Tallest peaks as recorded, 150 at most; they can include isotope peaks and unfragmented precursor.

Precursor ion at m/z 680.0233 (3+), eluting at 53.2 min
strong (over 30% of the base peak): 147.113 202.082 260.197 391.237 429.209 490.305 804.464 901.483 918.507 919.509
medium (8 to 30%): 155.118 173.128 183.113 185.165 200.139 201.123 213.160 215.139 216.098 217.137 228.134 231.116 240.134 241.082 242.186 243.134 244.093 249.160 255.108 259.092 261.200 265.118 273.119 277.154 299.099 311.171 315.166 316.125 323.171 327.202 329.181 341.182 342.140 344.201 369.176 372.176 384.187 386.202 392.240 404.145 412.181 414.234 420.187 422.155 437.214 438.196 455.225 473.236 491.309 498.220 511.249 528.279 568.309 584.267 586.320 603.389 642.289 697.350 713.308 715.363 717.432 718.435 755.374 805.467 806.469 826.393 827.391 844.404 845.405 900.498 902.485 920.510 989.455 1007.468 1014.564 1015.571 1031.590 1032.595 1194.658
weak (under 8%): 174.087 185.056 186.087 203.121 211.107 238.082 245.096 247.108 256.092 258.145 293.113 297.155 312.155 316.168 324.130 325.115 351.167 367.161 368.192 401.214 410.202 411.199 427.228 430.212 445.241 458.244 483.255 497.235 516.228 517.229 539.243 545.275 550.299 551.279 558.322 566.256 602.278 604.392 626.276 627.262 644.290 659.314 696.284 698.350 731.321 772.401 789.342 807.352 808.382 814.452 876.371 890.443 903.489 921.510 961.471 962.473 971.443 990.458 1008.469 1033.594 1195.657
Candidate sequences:
- LSQGSIEEYLNSNIVMLK - 99%
Chemical formula: C89H148N22O30S; Calculated mass: 2037.0452 Da; Share of listed intensity explained: 77%; Bond coverage: 16 of 17; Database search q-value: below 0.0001; Protein match: Aconitate hydratase B (acnB, B6EL27); Location: 608-625; Species: Aliivibrio salmonicida
Peak identities:
147.113 y1
173.128 a2
174.087 NS-CO internal
183.113 b2-H2O
185.165 IV-CO internal
186.087 QG internal
200.139 LN-CO internal
201.123 b2
202.082 NS internal
203.121 VM-CO internal
213.160 IV internal
215.139 IE-CO internal
216.098 SQ internal
228.134 LN internal
231.116 VM internal
240.134 GSI-H2O internal
241.082 EE-H2O internal
242.186 y2-H2O
243.134 IE internal
249.160 YL-CO internal
255.108 SQG-H2O internal
258.145 GSI internal
259.092 EE internal
260.197 y2
261.200 y2 isotope
265.118 EY-CO internal
273.119 SQG internal
277.154 YL internal
293.113 EY internal
297.155 LNS-H2O internal
311.171 b3-H2O
312.155 b3-NH3
315.166 LNS internal
316.125 NSN internal
316.168 LNS internal isotope
327.202 NIV internal
329.181 b3
344.201 IVM internal
368.192 b4-H2O
369.176 b4-NH3
372.176 IEE internal
386.202 b4
391.237 y3
392.240 y3 isotope
404.145 EEY-H2O internal
414.234 SNIV internal
422.155 EEY internal
429.209 LNSN internal
430.212 LNSN internal isotope
445.241 a5
455.225 b5-H2O
458.244 NIVM internal
473.236 b5
490.305 y4
491.309 y4 isotope
558.322 a6
568.309 b6-H2O
586.320 b6
603.389 y5
604.392 y5 isotope
697.350 b7-H2O
698.350 b7-H2O isotope
715.363 b7
717.432 y6
718.435 y6 isotope
804.464 y7
805.467 y7 isotope
806.469 y7 2nd isotope
826.393 b8-H2O
827.391 b8-H2O isotope
844.404 b8
845.405 b8 isotope
900.498 y8-H2O
901.483 y8-NH3
902.485 y8-NH3 isotope
903.489 y8-NH3 2nd isotope
918.507 y8
919.509 y8 isotope
920.510 y8 2nd isotope
921.510 y8 3rd isotope
989.455 b9-H2O
990.458 b9-H2O isotope
1007.468 b9
1008.469 b9 isotope
1014.564 y9-NH3
1015.571 y9-NH3 isotope
1031.590 y9
1032.595 y9 isotope
1033.594 y9 2nd isotope
1194.658 y10
1195.657 y10 isotope

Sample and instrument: Species sampled: Aliivibrio salmonicida LFI1238. Sample details: strain: LFI1238; medium: minimal medium with 1% beta-chitin as sole carbon source; time: mid-exponential phase. Proteins were proteolysed with trypsin. Tandem mass spectra were obtained on Q Exactive by means of HCD fragmentation.